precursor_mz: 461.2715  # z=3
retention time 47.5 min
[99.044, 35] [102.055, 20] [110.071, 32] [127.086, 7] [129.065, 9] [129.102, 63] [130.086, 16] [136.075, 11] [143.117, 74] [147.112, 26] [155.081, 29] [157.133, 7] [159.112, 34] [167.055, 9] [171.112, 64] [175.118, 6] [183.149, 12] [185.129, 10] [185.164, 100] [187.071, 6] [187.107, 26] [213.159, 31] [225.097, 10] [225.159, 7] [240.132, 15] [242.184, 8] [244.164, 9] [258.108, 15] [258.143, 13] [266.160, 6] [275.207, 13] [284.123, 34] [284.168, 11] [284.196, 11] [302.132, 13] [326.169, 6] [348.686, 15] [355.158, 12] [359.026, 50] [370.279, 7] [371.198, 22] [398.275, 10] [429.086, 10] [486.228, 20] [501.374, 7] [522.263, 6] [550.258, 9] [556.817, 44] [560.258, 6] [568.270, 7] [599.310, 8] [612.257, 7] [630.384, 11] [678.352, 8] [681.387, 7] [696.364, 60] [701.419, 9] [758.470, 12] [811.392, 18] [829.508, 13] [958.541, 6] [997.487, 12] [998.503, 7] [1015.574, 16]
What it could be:
#1 IGVPGEAGAELLKK - 0.99
Elemental formula: C62H108N16O19; Calculated monoisotopic mass: 1380.7977 Da; Intensity explained: 37%; Cleavages seen: 9 of 13; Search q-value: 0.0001; Neutral mass: 1380.793 Da
Assigned peaks:
102.055,E immonium
129.102,y1-H2O
130.086,y1-NH3
143.117,a2
147.112,y1
171.112,b2
242.184,a3
258.108,internal-GEA
275.207,y2
284.123,internal-PGE
355.158,internal-PGEA
370.279,y3-H2O
501.374,y4
556.817,y11^2+
758.470,y7
829.508,y8
958.541,y9
1015.574,y10
Likely interfering peptide: VIAVSVDPLDSHK, charge 3, m/z 460.59; its peaks: b2 213.159, y2 284.168, b3 284.196, y4 486.228, y5 599.310, y6 696.364, y7 811.392, y9 997.487

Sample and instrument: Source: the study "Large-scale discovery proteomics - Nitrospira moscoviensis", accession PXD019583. The specimen is from Nitrospira moscoviensis. Sample conditions: run type: fraction series; strain: M-1; genome: NZ_CP011801.1; material: cells; medium: NOB mineral salts medium with nitrite; setting: membrane bioreactor, steady state; extract: soluble protein fraction, high pH reversed-phase fractionated; fraction: high pH fraction 4. Proteins were digested with trypsin. Spectra from Q Exactive.